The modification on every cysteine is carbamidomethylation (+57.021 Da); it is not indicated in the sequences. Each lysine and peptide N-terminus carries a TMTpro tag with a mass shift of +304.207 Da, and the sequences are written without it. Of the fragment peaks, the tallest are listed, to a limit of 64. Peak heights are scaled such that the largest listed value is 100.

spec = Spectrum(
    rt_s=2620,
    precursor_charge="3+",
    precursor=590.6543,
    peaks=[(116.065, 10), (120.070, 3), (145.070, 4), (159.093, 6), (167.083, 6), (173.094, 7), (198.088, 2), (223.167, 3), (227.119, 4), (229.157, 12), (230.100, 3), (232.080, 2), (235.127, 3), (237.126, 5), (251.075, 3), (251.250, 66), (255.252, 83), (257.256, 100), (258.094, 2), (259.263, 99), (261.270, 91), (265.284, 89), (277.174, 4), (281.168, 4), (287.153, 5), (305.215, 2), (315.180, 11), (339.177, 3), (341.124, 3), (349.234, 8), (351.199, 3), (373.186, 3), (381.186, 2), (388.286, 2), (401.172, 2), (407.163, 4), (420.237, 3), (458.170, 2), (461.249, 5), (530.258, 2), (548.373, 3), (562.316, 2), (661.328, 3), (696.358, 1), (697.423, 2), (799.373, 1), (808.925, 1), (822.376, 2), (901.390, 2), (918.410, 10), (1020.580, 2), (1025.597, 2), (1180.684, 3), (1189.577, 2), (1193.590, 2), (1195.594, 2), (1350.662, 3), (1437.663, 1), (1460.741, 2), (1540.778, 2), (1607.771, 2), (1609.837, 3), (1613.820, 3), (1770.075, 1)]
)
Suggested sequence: DKPCAEAGSAR
Estimated probability: 90%
Modified residues: only the fixed ones
Molecular formula: C61[13C]14H126N18[15N]4O24S
Calculated monoisotopic mass: 1768.9387 Da
Mass error: +1.3 ppm
Matched intensity: 6%
Backbone bonds with an ion: 5 of 10
Precursor neutral mass: 1768.941 Da
Order not shown by the fragments: P3-C4, A7-R11
Interpreted peaks: cleaved tag (305.215), y3-H2O (315.180), y4-NH3 (373.186), b1 (420.237), y5 (461.249), y7 (661.328), y9-NH3 (901.390), y9 (918.410), b5 (1180.684)

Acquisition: The sample was taken from Cricetulus griseus. Sample conditions: run type: fraction series; strain: CHO-K1 GS; material: cells; extract: tryptic peptides, high pH reversed-phase fraction; fraction: fraction 2. Peptides were produced with trypsin as the protease. The instrument in this experiment was timsTOF Pro.